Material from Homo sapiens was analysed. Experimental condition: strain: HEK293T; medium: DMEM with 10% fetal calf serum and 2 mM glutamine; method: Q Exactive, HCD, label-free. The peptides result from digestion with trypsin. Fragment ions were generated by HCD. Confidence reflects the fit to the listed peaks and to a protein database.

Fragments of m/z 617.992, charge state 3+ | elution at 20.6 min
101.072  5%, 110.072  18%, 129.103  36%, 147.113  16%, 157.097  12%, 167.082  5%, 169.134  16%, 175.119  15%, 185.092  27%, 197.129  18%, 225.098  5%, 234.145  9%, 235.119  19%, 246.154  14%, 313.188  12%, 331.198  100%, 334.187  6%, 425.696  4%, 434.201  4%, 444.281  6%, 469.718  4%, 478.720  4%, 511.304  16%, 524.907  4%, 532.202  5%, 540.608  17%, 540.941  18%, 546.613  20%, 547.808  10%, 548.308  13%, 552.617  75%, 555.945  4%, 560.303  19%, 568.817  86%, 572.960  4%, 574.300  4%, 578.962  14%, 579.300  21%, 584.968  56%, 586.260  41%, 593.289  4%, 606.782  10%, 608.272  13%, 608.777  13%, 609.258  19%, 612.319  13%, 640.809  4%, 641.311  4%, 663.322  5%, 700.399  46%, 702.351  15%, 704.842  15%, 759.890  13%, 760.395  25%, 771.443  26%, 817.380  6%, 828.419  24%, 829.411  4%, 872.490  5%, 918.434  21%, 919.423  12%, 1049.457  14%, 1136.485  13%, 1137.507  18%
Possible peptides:
#1 VPHSGKTEGSTAGAQIPSK (confidence 99%)
Mods: none; Monoisotopic mass: 1850.9486 Da; From protein: DNA-binding protein RFX7 (RFX7, Q2KHR2); Neutral mass: 1850.954 Da; Residues the ladder does not order: S4-S10, G13-A14
Peaks accounted for:
m/z 101.072: imm. Q
m/z 110.072: imm. H
m/z 129.103: y(1)-H2O
m/z 147.113: y(1)
m/z 157.097: y(3)-H2O++
m/z 169.134: a(2)
m/z 197.129: b(2)
m/z 234.145: y(2)
m/z 313.188: y(3)-H2O
m/z 331.198: y(3)
m/z 334.187: b(3)
m/z 444.281: y(4)
m/z 552.617: y(17)+++
m/z 584.968: y(18)+++
m/z 612.319: prec-NH3+++
m/z 640.809: b(14)++
m/z 641.311: b(14)++ M+1
m/z 700.399: y(7)
m/z 704.842: b(15)++
m/z 759.890: y(16)++
m/z 760.395: y(16)++ M+1
m/z 771.443: y(8)
m/z 828.419: y(17)++
m/z 872.490: y(9)